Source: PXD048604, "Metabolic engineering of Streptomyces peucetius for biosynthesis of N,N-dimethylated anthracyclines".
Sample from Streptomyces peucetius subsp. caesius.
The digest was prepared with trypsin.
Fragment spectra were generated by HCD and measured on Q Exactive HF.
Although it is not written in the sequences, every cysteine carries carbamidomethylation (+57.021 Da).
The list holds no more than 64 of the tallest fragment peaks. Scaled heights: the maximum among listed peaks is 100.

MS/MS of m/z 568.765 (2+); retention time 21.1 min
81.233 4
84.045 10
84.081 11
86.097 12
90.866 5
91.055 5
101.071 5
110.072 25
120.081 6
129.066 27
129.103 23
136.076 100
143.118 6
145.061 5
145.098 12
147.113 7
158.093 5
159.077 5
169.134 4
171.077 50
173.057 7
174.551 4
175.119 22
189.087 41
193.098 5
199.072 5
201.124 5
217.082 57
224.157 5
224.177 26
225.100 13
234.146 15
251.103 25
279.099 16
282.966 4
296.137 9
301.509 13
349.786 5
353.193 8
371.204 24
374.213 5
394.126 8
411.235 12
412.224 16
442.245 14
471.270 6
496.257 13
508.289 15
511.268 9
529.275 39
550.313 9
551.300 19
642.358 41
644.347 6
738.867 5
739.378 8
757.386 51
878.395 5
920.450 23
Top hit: TDYDLSAHSK - 99%
Modified residues: none | Molecular formula: C48H73N13O19 | Theoretical neutral mass: 1135.5146 Da | Share of listed intensity explained: 63% | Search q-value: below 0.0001 | Source protein: Glycine--tRNA ligase (glyQS, A0ABY6I847) | Position in protein: 289-298 | Order not shown by the fragments: T1-D2
Fragment assignments: 136.076: immonium Y | 217.082: b2 | 757.386: y7 | 642.358: y6 | 189.087: a2 | 529.275: y5 | 110.072: immonium H | 251.103: int DY-CO | 371.204: y3 | 920.450: y8 | 129.103: y1-H2O | 279.099: int DY | 234.146: y2 | 442.245: y4 | 225.100: int HS | 86.097: immonium L/I | 84.081: immonium K-NH3 | 511.268: y5-H2O | 296.137: int SAH | 394.126: int DYD | 353.193: y3-H2O | 739.378: y7-H2O | 147.113: y1 | 159.077: int SA | 201.124: int LS | 199.072: b2-H2O